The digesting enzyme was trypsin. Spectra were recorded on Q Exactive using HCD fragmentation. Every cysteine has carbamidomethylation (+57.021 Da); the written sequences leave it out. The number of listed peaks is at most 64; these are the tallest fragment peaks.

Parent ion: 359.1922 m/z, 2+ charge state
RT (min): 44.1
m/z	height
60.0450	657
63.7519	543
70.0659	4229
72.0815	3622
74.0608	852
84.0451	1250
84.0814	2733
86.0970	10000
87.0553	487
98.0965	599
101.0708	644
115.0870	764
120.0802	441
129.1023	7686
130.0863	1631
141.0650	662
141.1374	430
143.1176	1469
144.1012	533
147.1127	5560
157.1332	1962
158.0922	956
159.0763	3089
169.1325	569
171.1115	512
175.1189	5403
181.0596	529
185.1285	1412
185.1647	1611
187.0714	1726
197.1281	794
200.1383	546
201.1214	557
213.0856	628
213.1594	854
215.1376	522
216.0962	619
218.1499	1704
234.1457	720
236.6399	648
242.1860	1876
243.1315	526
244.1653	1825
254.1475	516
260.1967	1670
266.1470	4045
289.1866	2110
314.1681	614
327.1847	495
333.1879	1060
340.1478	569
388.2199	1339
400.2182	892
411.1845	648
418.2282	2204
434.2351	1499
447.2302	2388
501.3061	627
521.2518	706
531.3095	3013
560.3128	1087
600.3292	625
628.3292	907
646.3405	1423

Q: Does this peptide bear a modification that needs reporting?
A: Yes, list formylation on S2.

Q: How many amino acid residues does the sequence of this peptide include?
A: Peptide length = 7 residues.

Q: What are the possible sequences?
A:
#1 AS[Formyl]LEAAK | highly likely

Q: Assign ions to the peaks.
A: 86.0970 = Imm-L/I, 129.1023 = y1-H2O, 147.1127 = y1, 159.0763 = a2, 531.3095 = y5, 84.0814 = Imm-K-NH3, 418.2282 = y4, 289.1866 = y3, 187.0714 = b2, 218.1499 = y2, 130.0863 = y1-NH3, 646.3405 = y6, 84.0451 = Imm-E-H2O, 628.3292 = y6-H2O, 400.2182 = y4-H2O, 411.1845 = b4-H2O, 314.1681 = LEA internal, 201.1214 = y2-NH3, 200.1383 = y2-H2O

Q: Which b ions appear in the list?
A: b2.